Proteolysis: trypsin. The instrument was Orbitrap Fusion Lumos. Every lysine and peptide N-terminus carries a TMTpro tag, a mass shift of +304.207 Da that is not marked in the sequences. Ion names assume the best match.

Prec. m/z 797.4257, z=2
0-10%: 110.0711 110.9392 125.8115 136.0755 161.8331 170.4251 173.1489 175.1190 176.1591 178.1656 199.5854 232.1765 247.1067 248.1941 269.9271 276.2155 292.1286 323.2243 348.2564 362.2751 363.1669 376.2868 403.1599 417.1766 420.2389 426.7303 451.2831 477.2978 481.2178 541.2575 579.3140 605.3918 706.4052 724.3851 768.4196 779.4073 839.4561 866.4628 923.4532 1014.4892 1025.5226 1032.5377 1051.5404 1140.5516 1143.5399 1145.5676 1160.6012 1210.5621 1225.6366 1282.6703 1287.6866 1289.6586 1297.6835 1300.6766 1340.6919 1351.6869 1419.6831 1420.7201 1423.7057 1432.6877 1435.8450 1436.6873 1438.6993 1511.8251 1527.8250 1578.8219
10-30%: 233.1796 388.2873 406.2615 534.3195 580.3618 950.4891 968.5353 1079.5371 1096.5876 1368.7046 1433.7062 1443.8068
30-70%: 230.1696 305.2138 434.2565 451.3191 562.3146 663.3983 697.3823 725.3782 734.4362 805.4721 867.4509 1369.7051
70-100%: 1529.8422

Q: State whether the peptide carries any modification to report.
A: Yes, this peptide has oxidation on M6.

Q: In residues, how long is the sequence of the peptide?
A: 8 amino acid residues.

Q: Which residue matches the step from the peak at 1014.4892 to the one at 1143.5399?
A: The peaks are 129.0507 apart, matching glutamate (E) with residue mass 129.0426.

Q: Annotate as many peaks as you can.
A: 451.3191 (y1), 580.3618 (y2), 1032.5377 (y6), 1160.6012 (y7), 434.2565 (b1), 562.3146 (b2), 725.3782 (b3), 867.4509 (b5), 1014.4892 (b6), 1143.5399 (b7), 663.3983 (y3-CH4SO), 734.4362 (y4-CH4SO), 805.4721 (y5-CH4SO), 426.7303 (y5-NH3 2+), 968.5353 (y6-CH4SO), 1096.5876 (y7-CH4SO), 950.4891 (b6-CH4SO), 1079.5371 (b7-CH4SO), 406.2615 (a1), 534.3195 (a2), 697.3823 (a3), 839.4561 (a5), 363.1669 (int. QYA), 136.0755 (imm(Y)), 305.2138 (cleaved tag)

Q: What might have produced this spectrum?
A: EQYAAM[Oxidation]EK [99%]